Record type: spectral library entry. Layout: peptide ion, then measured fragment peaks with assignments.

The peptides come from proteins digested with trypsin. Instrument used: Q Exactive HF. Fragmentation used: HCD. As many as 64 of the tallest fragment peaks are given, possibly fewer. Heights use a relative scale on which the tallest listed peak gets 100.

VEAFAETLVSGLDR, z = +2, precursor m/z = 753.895
102.055,"4" <imm E>
110.071,"5"
120.080,"50" <imm F>
129.102,"6"
136.075,"11"
143.117,"5" <int GL-CO>
147.112,"4"
159.112,"25" <int VS-CO>
171.112,"4" <int GL>
173.091,"4" <int EA-CO>
175.118,"35" <y1>
183.112,"5"
187.107,"9" <int VS>
191.117,"22" <int AF-CO>
201.086,"11" <int EA>
201.122,"59" <a2>
213.086,"3"
219.112,"17" <int AF>
221.128,"6"
229.117,"100" <b2>
231.112,"4"
249.122,"7"
258.143,"5" <int SGL>
282.143,"3" <b3-H2O>
290.147,"13" <y2>
300.154,"80" <b3>
302.133,"4" <int AET>
326.169,"5"
330.144,"6" <int EAF-H2O>
334.174,"3"
348.153,"14" <int EAF>
371.191,"4"
401.178,"4"
419.191,"12" <int EAFA>
419.227,"11" <a4>
431.190,"3"
447.222,"8" <b4>
460.249,"20" <y4>
473.239,"4"
490.263,"3" <a5>
518.260,"3" <b5>
530.259,"4" <y5-NH3>
532.282,"4"
547.281,"47" <y5>
548.233,"3"
593.239,"6"
646.349,"55" <y6>
706.323,"5"
730.335,"3" <b7-H2O>
759.432,"35" <y7>
793.352,"10"
860.479,"69" <y8>
924.393,"9"
937.020,"9"
971.510,"11" <y9-H2O>
989.521,"72" <y9>
1042.546,"8" <y10-H2O>
1060.558,"91" <y10>
1071.462,"7"
1172.507,"4"
1207.626,"42" <y11>
1260.646,"4" <y12-H2O>
1278.663,"39" <y12>
1407.692,"3" <y13>
Posterior probability: 99%

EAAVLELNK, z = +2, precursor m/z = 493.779
102.055,"10" <a1>
120.081,"19"
127.087,"8"
129.102,"33" <y1-H2O>
130.086,"8" <y1-NH3>
136.076,"19"
143.118,"42" <int AV-CO>
147.113,"16" <y1>
148.152,"4"
155.082,"36"
157.097,"4"
171.113,"7" <int AV>
173.092,"43" <a2>
175.119,"9"
183.076,"29" <b2-H2O>
185.165,"13"
197.129,"6"
199.108,"6"
199.181,"6"
201.087,"14" <b2>
207.113,"5"
215.139,"20" <int LE-CO>
217.137,"15"
226.119,"19"
227.103,"4"
228.135,"4" <int LN>
243.134,"33" <int LE>
243.146,"4" <y2-H2O>
244.129,"14" <a3>
254.114,"7" <b3-H2O>
261.156,"53" <y2>
272.124,"12" <b3>
284.196,"5" <int AVL>
290.377,"4"
298.139,"4"
325.187,"29"
333.188,"6"
339.166,"5"
342.203,"4" <int VLE>
353.182,"21" <b4-H2O>
356.216,"4" <int LEL>
357.215,"5" <y3-NH3>
372.207,"16"
374.240,"39" <y3>
413.239,"10" <int AVLE>
446.273,"4"
462.992,"4"
485.272,"16" <y4-H2O>
500.283,"4"
503.282,"37" <y4>
517.309,"14"
531.287,"5"
616.367,"100" <y5>
618.318,"5"
632.304,"4"
646.350,"11"
687.342,"4"
715.433,"18" <y6>
743.403,"19"
745.385,"9"
786.474,"22" <y7>
805.493,"8"
838.433,"7"
892.215,"4"
Posterior probability: 99%